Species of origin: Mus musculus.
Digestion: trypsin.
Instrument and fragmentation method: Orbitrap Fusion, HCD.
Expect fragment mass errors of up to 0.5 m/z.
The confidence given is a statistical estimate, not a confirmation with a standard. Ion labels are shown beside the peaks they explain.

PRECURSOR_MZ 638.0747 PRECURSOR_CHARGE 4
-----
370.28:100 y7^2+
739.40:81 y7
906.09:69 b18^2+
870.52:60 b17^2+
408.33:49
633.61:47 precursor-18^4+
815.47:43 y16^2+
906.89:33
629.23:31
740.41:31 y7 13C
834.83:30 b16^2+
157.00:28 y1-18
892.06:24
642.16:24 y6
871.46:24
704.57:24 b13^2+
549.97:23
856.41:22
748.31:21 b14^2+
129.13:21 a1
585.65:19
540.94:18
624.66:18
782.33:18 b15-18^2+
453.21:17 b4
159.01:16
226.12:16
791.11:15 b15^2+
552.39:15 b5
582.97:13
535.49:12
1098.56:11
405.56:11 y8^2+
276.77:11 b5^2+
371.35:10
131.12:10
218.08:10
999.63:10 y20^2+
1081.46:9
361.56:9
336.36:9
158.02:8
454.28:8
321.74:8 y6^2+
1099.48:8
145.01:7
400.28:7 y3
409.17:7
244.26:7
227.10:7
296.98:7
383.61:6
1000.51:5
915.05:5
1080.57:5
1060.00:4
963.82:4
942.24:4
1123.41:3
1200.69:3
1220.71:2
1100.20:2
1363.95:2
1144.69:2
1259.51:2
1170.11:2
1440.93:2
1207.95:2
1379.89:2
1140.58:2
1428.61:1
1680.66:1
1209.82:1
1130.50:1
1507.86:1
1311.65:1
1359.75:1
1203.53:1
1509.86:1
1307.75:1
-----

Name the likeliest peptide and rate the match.
1) RAPQVPGGREETESSSAAPGANKPR (confident, 99%)

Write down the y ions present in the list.
y3, y6, y7, y8, y16 and y20.

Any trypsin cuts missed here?
2, located after R1 and R9.

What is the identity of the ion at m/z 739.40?
The peak at m/z 739.40 belongs to y7, i.e. the last 7 residues (PGANKPR), charge 1+.